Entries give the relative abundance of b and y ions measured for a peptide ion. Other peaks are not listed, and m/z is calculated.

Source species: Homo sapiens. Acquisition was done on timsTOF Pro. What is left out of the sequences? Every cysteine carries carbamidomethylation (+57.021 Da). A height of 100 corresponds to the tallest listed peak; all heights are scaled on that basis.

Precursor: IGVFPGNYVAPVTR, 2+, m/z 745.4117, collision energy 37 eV
[270.181, 69] [b3]
[514.302, 90] [b5]
[543.325, 62] [y5]
[642.393, 56] [y6]
[805.457, 100] [y7]
[848.430, 71] [b8]
[919.500, 24] [y8]
[1073.574, 42] [y10]
[1115.588, 54] [b11]

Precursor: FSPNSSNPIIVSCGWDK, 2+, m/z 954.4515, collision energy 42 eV
[446.203, 28] [b4]
[448.219, 17] [y3]
[505.241, 16] [y4]
[533.235, 16] [b5]
[620.267, 12] [b6]
[665.271, 48] [y5]
[734.310, 13] [b7]
[752.303, 100] [y6]
[831.363, 11] [b8]
[851.372, 78] [y7]
[944.447, 29] [b9]
[964.456, 53] [y8]
[1057.531, 14] [b10]
[1077.540, 11] [y9]
[1156.600, 21] [b11]
[1174.593, 53] [y10]
[1288.635, 12] [y11]
[1375.667, 9] [y12]
[1462.699, 16] [y13]
[1576.742, 13] [y14]
[1673.795, 3] [y15]

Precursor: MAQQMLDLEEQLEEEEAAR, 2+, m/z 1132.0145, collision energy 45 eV
[246.156, 49] [y2]
[317.193, 16] [y3]
[331.143, 83] [b3]
[446.236, 45] [y4]
[459.202, 33] [b4]
[575.278, 100] [y5]
[590.242, 14] [b5]
[703.327, 41] [b6]
[704.321, 81] [y6]
[818.354, 29] [b7]
[833.364, 38] [y7]
[931.438, 42] [b8]
[946.448, 97] [y8]
[1060.480, 37] [b9]
[1074.506, 33] [y9]
[1189.523, 45] [b10]
[1203.549, 56] [y10]
[1332.591, 34] [y11]
[1430.665, 37] [b12]
[1445.675, 13] [y12]
[1559.708, 31] [b13]
[1560.702, 25] [y13]
[1673.786, 9] [y14]

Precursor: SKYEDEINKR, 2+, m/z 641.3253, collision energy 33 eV
[379.198, 44] [b3]
[417.257, 45] [y3]
[508.240, 42] [b4]
[530.341, 64] [y4]
[623.267, 46] [b5]
[659.383, 59] [y5]
[752.310, 32] [b6]
[774.410, 100] [y6]
[865.394, 68] [b7]
[903.453, 69] [y7]
[1066.516, 37] [y8]

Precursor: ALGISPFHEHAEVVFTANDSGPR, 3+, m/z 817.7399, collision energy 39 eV
[242.150, 49] [b3]
[355.234, 35] [b4]
[409.194, 27] [y8 2+]
[416.225, 54] [y4]
[442.266, 16] [b5]
[482.728, 33] [y9 2+]
[531.252, 32] [y5]
[532.262, 25] [y10 2+]
[545.277, 27] [b10 2+]
[580.796, 25] [b11 2+]
[581.796, 34] [y11 2+]
[645.295, 55] [y6]
[645.317, 100] [b12 2+]
[646.318, 68] [y12 2+]
[681.836, 32] [y13 2+]
[686.387, 22] [b7]
[694.852, 41] [b13 2+]
[716.332, 67] [y7]
[744.386, 19] [b14 2+]
[750.365, 51] [y14 2+]
[817.380, 88] [y8]
[817.920, 28] [b15 2+]
[823.446, 13] [b8]
[868.444, 19] [b16 2+]
[883.416, 30] [y16 2+]
[952.489, 21] [b9]
[956.950, 18] [y17 2+]
[964.448, 75] [y9]
[1005.477, 48] [y18 2+]
[1018.497, 28] [b19 2+]
[1048.993, 87] [y19 2+]
[1063.517, 69] [y10]
[1089.548, 14] [b10]
[1090.524, 19] [b21 2+]
[1105.535, 18] [y20 2+]
[1134.046, 53] [y21 2+]
[1160.585, 11] [b11]
[1162.585, 29] [y11]
[1190.588, 12] [y22 2+]
[1289.627, 7] [b12]
[1291.628, 6] [y12]
[1362.665, 20] [y13]
[1388.696, 22] [b13]
[1487.764, 13] [b14]
[1499.724, 7] [y14]
[1628.766, 8] [y15]

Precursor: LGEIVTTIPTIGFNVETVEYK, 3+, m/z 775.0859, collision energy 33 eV
[300.155, 48] [b3]
[538.287, 32] [y4]
[639.335, 39] [y5]
[714.403, 47] [b7]
[748.885, 58] [y13 2+]
[768.377, 100] [y6]
[827.487, 61] [b8]
[867.446, 35] [y7]
[1025.588, 32] [b10]
[1185.579, 16] [y10]
[1195.693, 40] [b12]
[1298.663, 40] [y11]

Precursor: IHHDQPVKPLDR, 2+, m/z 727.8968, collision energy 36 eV
[388.209, 44] [b3]
[500.283, 36] [y4]
[503.236, 34] [b4]
[628.378, 42] [y5]
[631.295, 25] [b5]
[727.446, 10] [y6]
[728.347, 38] [b6]
[824.499, 67] [y7]
[827.416, 46] [b7]
[952.557, 100] [y8]
[955.511, 38] [b8]
[1067.584, 46] [y9]
[1204.643, 68] [y10]
[1280.675, 39] [b11]
[1341.702, 36] [y11]

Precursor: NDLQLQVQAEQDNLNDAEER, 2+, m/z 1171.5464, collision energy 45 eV
[584.304, 43] [b5]
[619.268, 100] [y5]
[733.311, 74] [y6]
[811.431, 100] [b7]
[1332.566, 93] [y11]
[1403.603, 87] [y12]